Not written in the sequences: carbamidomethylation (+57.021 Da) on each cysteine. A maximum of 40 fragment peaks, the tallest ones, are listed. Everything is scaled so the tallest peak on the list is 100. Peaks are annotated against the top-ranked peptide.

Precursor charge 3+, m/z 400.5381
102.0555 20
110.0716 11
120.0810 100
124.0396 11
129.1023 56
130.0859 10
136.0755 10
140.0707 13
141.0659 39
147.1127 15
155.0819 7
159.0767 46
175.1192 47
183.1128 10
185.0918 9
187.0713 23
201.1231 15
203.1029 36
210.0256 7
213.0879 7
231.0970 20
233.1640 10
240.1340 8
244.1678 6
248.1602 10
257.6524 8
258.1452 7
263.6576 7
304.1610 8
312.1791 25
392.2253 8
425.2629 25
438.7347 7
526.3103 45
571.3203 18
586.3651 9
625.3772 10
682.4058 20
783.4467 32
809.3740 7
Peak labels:
ion	m/z
y1 +R	175.1192
y2 +H	312.1791
y3 +L	425.2629
y4 +T	526.3103
y4²⁺	263.6576
y5 +V	625.3772
y6 +G	682.4058
y7 +T	783.4467
y7²⁺	392.2253
b2 +GE	187.0713
a2	159.0767
internal TGV-H2O	240.1340
internal TGV	258.1452
immonium E	102.0555
immonium H	110.0716
Candidates:
1) GETETGVTLHR, confident, 99%
Mods: none
Chemical formula: C49H82N16O19
Monoisotopic mass: 1198.5942 Da
Error: -1.5 ppm
Matched intensity: 43%
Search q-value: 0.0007
Peptide ends: one end was not made by the enzyme

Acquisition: Enzymatic digestion was performed using trypsin.